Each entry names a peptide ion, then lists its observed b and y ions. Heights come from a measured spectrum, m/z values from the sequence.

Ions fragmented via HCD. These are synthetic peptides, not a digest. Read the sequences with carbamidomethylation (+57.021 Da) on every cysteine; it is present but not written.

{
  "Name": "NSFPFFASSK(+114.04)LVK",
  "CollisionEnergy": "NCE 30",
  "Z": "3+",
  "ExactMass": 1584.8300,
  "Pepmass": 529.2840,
  "peak_list": {"147.113": [26, "y1+"], "202.082": [24, "b2+"], "246.181": [12, "y2+"], "344.721": [3, "y5++"], "349.151": [24, "b3+"], "359.265": [8, "y3+"], "388.237": [10, "y6++"], "423.756": [4, "y7++"], "446.203": [5, "b4+"], "497.290": [4, "y8++"], "570.824": [10, "y9++"], "593.272": [9, "b5+"], "601.403": [8, "y4+"], "619.351": [100, "y10++"], "688.435": [21, "y5+"], "692.885": [25, "y11++"], "740.340": [7, "b6+"], "775.467": [58, "y6+"], "846.504": [55, "y7+"], "993.573": [45, "y8+"], "1140.641": [18, "y9+"]}
}

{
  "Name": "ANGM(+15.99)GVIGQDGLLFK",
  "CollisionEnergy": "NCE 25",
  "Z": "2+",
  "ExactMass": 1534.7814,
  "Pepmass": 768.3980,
  "peak_list": {"147.113": [9, "y1+"], "186.087": [2, "b2+"], "243.109": [6, "b3+"], "294.181": [17, "y2+"], "390.144": [9, "b4+"], "407.265": [14, "y3+"], "520.349": [1, "y4+"], "546.234": [9, "b6+"], "577.371": [13, "y5+"], "647.347": [8, "y12++"], "659.318": [10, "b7+"], "675.858": [17, "y13++"], "692.398": [10, "y6+"], "732.879": [4, "y14++"], "820.456": [10, "y7+"], "877.478": [100, "y8+"], "959.425": [2, "b10+"], "990.562": [97, "y9+"], "1089.630": [9, "y10+"], "1129.531": [3, "b12+"], "1146.652": [31, "y11+"], "1242.615": [2, "b13+"], "1293.687": [1, "y12+"], "1350.709": [3, "y13+"], "1389.683": [2, "b14+"]}
}

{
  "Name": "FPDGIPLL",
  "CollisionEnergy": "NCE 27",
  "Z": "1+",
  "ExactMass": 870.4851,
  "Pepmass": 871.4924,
  "peak_list": {"245.128": [3, "b2+"], "245.186": [4, "y2+"], "342.239": [73, "y3+"], "360.155": [8, "b3+"], "417.177": [22, "b4+"], "530.261": [100, "b5+"], "627.314": [12, "b6+"], "724.424": [5, "y7+"], "740.398": [16, "b7+"]}
}

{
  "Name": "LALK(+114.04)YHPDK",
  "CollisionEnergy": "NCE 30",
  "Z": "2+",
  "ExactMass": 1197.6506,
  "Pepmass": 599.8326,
  "peak_list": {"147.113": [25, "y1+"], "185.128": [53, "b2+"], "262.140": [9, "y2+"], "298.213": [6, "b3+"], "359.193": [100, "y3+"], "451.230": [12, "y6++"], "496.251": [22, "y4+"], "507.772": [65, "y7++"], "540.350": [11, "b4+"], "543.291": [60, "y8++"], "659.315": [44, "y5+"], "840.473": [37, "b6+"], "901.453": [51, "y6+"], "1014.537": [61, "y7+"], "1085.574": [30, "y8+"]}
}

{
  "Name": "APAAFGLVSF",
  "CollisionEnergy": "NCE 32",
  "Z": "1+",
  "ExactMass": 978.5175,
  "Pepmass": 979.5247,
  "peak_list": {"166.086": [2, "y1+"], "169.097": [33, "b2+"], "240.134": [100, "b3+"], "253.118": [10, "y2+"], "311.171": [55, "b4+"], "352.187": [4, "y3+"], "458.240": [27, "b5+"], "515.261": [43, "b6+"], "628.345": [65, "b7+"], "669.361": [3, "y6+"], "727.414": [18, "b8+"], "814.446": [3, "b9+"], "908.488": [1, "y9+"]}
}

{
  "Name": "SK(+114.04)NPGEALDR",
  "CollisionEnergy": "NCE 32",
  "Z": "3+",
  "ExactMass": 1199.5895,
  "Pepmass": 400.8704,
  "peak_list": {"175.119": [100, "y1+"], "271.140": [16, "b4++"], "290.146": [34, "y2+"], "330.177": [20, "b2+"], "379.196": [20, "y7++"], "403.230": [57, "y3+"], "444.220": [53, "b3+"], "474.267": [95, "y4+"], "598.294": [12, "b5+"], "603.310": [54, "y5+"], "660.331": [46, "y6+"], "727.337": [6, "b6+"], "757.384": [19, "y7+"]}
}

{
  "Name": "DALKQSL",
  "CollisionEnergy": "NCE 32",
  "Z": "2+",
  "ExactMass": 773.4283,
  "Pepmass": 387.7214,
  "peak_list": {"132.102": [77, "y1+"], "187.071": [77, "b2+"], "219.134": [34, "y2+"], "294.689": [6, "y5++"], "300.155": [14, "b3+"], "347.193": [37, "y3+"], "428.250": [9, "b4+"], "475.287": [100, "y4+"], "556.309": [23, "b5+"], "588.372": [46, "y5+"], "643.341": [20, "b6+"]}
}

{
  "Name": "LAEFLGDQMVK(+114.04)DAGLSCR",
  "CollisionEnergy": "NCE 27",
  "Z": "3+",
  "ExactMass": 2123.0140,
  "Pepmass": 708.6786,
  "peak_list": {"175.119": [24, "y1+"], "185.128": [95, "b2+"], "314.171": [69, "b3+"], "335.150": [12, "y2+"], "422.182": [58, "y3+"], "461.239": [32, "b4+"], "510.748": [36, "y8++"], "535.266": [20, "y4+"], "560.282": [20, "y9++"], "574.324": [17, "b5+"], "592.287": [90, "y5+"], "663.324": [59, "y6+"], "747.345": [21, "y12++"], "775.856": [100, "y13++"], "778.351": [92, "y7+"], "832.398": [74, "y14++"], "874.430": [15, "b8+"], "905.932": [63, "y15++"], "970.454": [45, "y16++"], "1005.471": [17, "b9+"], "1005.972": [37, "y17++"], "1020.489": [82, "y8+"], "1119.557": [24, "y9+"], "1250.598": [13, "y10+"]}
}

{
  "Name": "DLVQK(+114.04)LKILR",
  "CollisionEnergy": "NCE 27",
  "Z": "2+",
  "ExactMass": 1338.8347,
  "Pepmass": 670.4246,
  "peak_list": {"175.119": [41, "y1+"], "229.118": [41, "b2+"], "288.203": [29, "y2+"], "328.187": [20, "b3+"], "401.287": [49, "y3+"], "506.835": [47, "y7++"], "529.382": [30, "y4+"], "556.369": [100, "y8++"], "612.911": [49, "y9++"], "642.466": [29, "y5+"], "811.467": [13, "b6+"], "884.604": [42, "y6+"], "939.562": [12, "b7+"], "1012.663": [65, "y7+"], "1052.646": [27, "b8+"], "1111.731": [14, "y8+"], "1165.730": [23, "b9+"]}
}

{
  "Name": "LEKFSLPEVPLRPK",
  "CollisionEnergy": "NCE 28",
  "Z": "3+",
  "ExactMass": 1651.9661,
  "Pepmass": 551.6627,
  "peak_list": {"243.134": [5, "b2+"], "305.705": [50, "y5++"], "355.240": [7, "y6++"], "400.267": [2, "y3+"], "408.237": [4, "b7++"], "468.287": [21, "y8++"], "472.758": [11, "b8++"], "513.351": [5, "y4+"], "518.297": [2, "b4+"], "522.292": [4, "b9++"], "605.329": [3, "b5+"], "610.404": [100, "y5+"], "641.880": [4, "y11++"], "705.927": [11, "y12++"], "709.472": [9, "y6+"], "718.413": [15, "b6+"], "770.448": [3, "y13++"], "838.515": [4, "y7+"], "935.567": [5, "y8+"], "944.509": [23, "b8+"], "1043.577": [5, "b9+"]}
}